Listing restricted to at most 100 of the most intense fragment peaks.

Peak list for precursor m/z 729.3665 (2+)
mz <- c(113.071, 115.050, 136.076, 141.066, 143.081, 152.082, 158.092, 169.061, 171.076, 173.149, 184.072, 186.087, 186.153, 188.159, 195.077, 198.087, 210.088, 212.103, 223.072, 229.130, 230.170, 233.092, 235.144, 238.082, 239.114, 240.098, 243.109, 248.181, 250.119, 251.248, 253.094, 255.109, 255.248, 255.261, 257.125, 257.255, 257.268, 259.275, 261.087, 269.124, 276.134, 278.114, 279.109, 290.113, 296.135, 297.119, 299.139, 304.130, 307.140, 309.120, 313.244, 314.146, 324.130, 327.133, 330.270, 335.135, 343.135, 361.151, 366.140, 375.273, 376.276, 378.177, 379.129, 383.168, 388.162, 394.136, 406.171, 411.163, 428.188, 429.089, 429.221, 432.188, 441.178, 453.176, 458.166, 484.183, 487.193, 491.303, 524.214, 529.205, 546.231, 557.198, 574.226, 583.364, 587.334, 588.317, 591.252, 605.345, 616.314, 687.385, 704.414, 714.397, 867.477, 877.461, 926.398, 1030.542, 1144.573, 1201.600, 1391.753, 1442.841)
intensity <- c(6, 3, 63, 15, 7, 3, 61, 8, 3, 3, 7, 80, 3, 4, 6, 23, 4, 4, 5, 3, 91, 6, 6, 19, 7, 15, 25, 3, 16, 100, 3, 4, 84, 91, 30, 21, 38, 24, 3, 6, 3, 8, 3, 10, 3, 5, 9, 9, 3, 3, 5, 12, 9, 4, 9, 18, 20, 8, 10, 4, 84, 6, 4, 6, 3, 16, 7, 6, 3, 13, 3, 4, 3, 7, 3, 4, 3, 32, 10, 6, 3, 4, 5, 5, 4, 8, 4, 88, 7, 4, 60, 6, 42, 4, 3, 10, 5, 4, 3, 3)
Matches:
#1 NAAGNYYVNDK[TMT6plex] [near certain, 99%]
PTMs: a TMT 6/10/11-plex tag on K11
Formula: C61[13C]4H97N16[15N]O21
Theoretical neutral mass: 1456.7149 Da
Mass error: +2.4 ppm
Matched intensity: 54%
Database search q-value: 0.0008
What each peak is:
376.276: y1
491.303: y2
605.345: y3
704.414: y4
867.477: y5
1030.542: y6
1144.573: y7
1201.600: y8
186.087: b2
257.125: b3
314.146: b4
428.188: b5
591.252: b6
587.334: y3-H2O
588.317: y3-NH3
687.385: y4-NH3
169.061: b2-NH3
239.114: b3-H2O
240.098: b3-NH3
296.135: b4-H2O
297.119: b4-NH3
411.163: b5-NH3
574.226: b6-NH3
158.092: a2
229.130: a3
143.081: internal AA
243.109: internal AGN
250.119: internal NY-CO
278.114: internal NY
299.139: internal YY-CO
327.133: internal YY
335.135: internal GNY
406.171: internal AGNY
441.178: internal NYY
136.076: Imm-Y
230.170: tag ion

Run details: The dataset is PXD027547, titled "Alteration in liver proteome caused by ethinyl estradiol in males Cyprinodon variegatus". In terms of species, the sample is from Cyprinodon variegatus. Experimental condition: run type: fraction series; material: liver; sex: male; TMT mix: 5 ethinyl estradiol 100 ng/L pools and 5 solvent control (DMSO) pools; time: 7 days exposure. Proteolysis: trypsin. Measurements were performed with LTQ Orbitrap Elite as the instrument.